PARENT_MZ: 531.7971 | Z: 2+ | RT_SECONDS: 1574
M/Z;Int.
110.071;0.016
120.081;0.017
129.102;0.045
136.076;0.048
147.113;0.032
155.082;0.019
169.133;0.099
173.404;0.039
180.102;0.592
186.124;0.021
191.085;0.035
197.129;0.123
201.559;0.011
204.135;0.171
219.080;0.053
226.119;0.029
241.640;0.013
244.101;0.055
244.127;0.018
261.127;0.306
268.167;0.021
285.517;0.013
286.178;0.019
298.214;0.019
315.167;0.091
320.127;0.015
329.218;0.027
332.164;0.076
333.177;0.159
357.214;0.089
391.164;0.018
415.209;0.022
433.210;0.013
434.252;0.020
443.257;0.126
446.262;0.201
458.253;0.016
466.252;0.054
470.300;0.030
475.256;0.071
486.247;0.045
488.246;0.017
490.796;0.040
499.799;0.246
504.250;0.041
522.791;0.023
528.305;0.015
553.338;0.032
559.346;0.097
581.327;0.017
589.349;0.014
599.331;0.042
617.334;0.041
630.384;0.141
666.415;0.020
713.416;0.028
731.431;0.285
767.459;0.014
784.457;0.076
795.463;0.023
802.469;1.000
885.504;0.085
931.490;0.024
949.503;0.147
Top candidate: LM(+15.99)ATAIIEGK - very high, 99%
PTMs: oxidation on M2; Calculated mass: 1061.5791 Da; Explained intensity: 77%; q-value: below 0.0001; Source protein: Small ribosomal subunit protein uS2 (rpsB, A0A0D8FWS9)
Explained peaks:
y1	147.113
y2	204.135
y3	333.177
y4	446.262
y5	559.346
y6	630.384
y7	731.431
y8	802.469
y9	949.503
y9(2+)	475.256
b2	261.127
b3	332.164
b4	433.210
b5	504.250
b6	617.334
y1-H2O	129.102
y2-H2O	186.124
y3-H2O	315.167
y7-H2O	713.416
y7-H2O(2+)	357.214
y8-H2O	784.457
y9-CH4SO	885.504
y9-H2O	931.490
y9-CH4SO(2+)	443.257
y9-H2O(2+)	466.252
b2-CH4SO	197.129
b3-CH4SO	268.167
b6-CH4SO	553.338
b7-CH4SO	666.415
b8-CH4SO	795.463
parent-CH4SO(2+)	499.799
parent-H2O(2+)	522.791
internal M(+15.99)A-CO	191.085
internal M(+15.99)A	219.080
internal ATA-H2O	226.119
internal ATA	244.127
internal TAI	286.178
internal AII	298.214
internal M(+15.99)AT	320.127
internal M(+15.99)ATA	391.164

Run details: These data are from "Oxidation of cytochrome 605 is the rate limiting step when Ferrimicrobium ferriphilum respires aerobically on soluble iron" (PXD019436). This sample is of Ferrimicrobium acidiphilum DSM 19497 origin. Protease used: trypsin. Instrument used: Orbitrap Fusion. Fragmentation used: HCD.